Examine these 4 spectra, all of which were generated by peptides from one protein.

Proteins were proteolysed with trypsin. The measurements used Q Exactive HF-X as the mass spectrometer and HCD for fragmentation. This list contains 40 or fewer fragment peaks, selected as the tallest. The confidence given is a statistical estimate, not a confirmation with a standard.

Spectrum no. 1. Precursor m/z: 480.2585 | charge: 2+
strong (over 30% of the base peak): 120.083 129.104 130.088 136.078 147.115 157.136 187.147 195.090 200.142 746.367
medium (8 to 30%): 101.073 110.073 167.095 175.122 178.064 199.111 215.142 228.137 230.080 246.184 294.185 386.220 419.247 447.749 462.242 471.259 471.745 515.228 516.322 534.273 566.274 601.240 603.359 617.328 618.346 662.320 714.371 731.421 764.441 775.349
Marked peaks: 110.073 (immonium H); 120.083 (immonium F); 130.088 (y1-NH3); 147.115 (y1); 230.080 (b2); 246.184 (y2); 471.745 (p-NH3(2+)); 601.240 (b5)
Proposed sequence: NDSHFIVK, 95%

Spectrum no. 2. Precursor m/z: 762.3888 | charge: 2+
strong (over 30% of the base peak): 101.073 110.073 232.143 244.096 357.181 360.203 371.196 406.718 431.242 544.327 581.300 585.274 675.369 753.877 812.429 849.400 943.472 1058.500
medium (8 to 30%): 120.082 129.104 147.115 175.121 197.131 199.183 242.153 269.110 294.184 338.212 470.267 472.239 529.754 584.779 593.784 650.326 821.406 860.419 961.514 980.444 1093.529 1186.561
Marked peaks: 101.073 (immonium Q); 110.073 (immonium H); 175.121 (y1); 197.131 (a2); 232.143 (y2); 242.153 (int. IQ); 244.096 (int. QD); 269.110 (int. MH); 338.212 (b3); 357.181 (int. IQD); 360.203 (y3); 406.718 (y7(2+)); 431.242 (y4); 470.267 (int. IIQD); 472.239 (y8(2+)); 529.754 (y9(2+)); 544.327 (y5); 581.300 (b5); 584.779 (y10-H2O(2+)); 585.274 (y10-NH3(2+)); 593.784 (y10(2+)); 650.326 (y11(2+)); 675.369 (y6); 753.877 (p-NH3(2+)); 812.429 (y7); 821.406 (a7); 849.400 (b7); 943.472 (y8); 980.444 (b8); 1058.500 (y9); 1093.529 (b9); 1186.561 (y10)
Proposed sequence: [-17.0265]-QIIQDMHMLAQGR, 99%

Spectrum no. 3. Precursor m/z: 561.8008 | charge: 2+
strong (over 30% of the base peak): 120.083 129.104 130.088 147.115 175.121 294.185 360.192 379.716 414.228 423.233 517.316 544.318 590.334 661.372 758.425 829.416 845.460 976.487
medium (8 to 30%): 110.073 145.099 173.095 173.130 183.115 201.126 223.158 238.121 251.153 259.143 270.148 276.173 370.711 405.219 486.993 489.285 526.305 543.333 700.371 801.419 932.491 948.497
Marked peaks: 120.083 (immonium F); 129.104 (y1-H2O); 130.088 (y1-NH3); 145.099 (a2); 147.115 (y1); 173.095 (b2); 276.173 (y2-H2O); 294.185 (y2); 405.219 (y3-H2O); 423.233 (y3); 700.371 (b6); 801.419 (a7); 829.416 (b7); 932.491 (y7-H2O); 948.497 (a8); 976.487 (b8)
Proposed sequence: TAERLEEFK, 99%

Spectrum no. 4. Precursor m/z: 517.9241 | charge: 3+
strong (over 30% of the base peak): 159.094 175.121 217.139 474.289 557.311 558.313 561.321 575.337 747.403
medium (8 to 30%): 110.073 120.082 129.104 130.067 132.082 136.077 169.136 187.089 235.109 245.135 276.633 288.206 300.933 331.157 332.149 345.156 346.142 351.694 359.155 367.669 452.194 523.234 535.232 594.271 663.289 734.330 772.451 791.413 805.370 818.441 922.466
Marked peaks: 110.073 (immonium H); 159.094 (immonium W); 175.121 (y1); 288.206 (y2); 331.157 (b3-H2O); 332.149 (b6(2+)); 359.155 (b7-NH3(2+)); 367.669 (b7(2+)); 452.194 (int. HGEQ); 474.289 (y3); 535.232 (b5); 561.321 (y4); 663.289 (b6); 734.330 (b7); 747.403 (y5); 805.370 (b8); 818.441 (y6)
Proposed sequence: NPHGEQAAWSWLR, 90%

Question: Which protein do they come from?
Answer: Aminopeptidase (KII88_07135, A0AB35G084, Leuconostoc gelidum).

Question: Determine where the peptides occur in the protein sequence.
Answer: NDSHFIVK (514-521), QIIQDMHMLAQGR (544-556), NPHGEQAAWSWLR (749-761), TAERLEEFK (790-798).

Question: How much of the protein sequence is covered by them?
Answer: Together they cover 43 out of 843 residues (5%).